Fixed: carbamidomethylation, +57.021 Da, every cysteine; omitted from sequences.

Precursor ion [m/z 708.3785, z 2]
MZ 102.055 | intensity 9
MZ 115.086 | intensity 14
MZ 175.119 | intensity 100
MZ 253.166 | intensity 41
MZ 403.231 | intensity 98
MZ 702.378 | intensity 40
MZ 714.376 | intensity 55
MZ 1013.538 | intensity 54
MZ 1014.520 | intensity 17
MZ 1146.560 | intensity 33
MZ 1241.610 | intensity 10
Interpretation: LRETVDALDVER
Confidence: 90%
Also possible: none close
Elemental formula: C59H102N18O22
Precursor mass error: +0.6 ppm
Backbone bonds with an ion: 4 of 11
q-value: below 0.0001
Order not fixed by the main ion series: L1-R2, E3-D6, A7-D9, V10-E11
Interpreted peaks:
mz,ion
102.055,immonium E
175.119,y(1)
253.166,b(2)-NH3
403.231,y(3)
702.378,y(6)
714.376,b(6)
1146.560,y(10)

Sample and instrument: This one is from Microbacterium sp. LEw-1055. Shotgun proteomics of the bacterium Microbacterium lemovicicum Viu22 exposed to 10 µM uranyl nitrate versus an untreated control, sampled at 30 min, 4 h and 24 h. Proteins were identified against a database derived from the strain's complete genome. Proteins separated by SDS-PAGE, bands sliced and digested with trypsin; peptides analysed by nanoLC-MS/MS on a Q Exactive HF with a 180-min gradient. Conditions of this sample: strain: Viu22. Digestion protease: trypsin. Acquired on Q Exactive HF.